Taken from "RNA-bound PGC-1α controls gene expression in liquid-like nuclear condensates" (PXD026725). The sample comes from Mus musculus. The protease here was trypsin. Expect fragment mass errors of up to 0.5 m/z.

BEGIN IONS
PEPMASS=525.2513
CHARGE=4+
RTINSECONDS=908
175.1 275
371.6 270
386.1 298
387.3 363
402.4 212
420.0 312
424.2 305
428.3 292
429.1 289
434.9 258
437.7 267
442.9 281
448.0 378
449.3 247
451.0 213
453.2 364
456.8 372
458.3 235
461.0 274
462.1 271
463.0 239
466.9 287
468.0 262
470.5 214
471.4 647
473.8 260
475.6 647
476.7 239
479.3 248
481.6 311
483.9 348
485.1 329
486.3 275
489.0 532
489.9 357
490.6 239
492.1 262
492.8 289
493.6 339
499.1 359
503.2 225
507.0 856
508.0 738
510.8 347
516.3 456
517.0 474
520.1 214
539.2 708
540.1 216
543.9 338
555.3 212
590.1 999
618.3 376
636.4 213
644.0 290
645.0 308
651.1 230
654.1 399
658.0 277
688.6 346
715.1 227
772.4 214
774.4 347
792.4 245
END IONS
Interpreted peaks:
m/z 590.1: y12++
m/z 539.2: y11++
m/z 489.0: b5
m/z 654.1: y13++ or b14++
m/z 618.3: b6
m/z 510.8: y10++
m/z 175.1: y1
m/z 792.4: b8
m/z 402.4: b4
Putative peptide: SRTGSESSQTGASATSGRNTR
Conf.: almost certain, 99%
Calculated mass: 2096.9795 Da | Mass error: -1.6 ppm | Intensity explained: 19% | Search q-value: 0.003 | Source protein: Eukaryotic translation initiation factor 4B (Eif4b, Q8BGD9) | Location: 418-438 | Taxon: Mus musculus | Order not shown by the fragments: S1-G4, A12-T20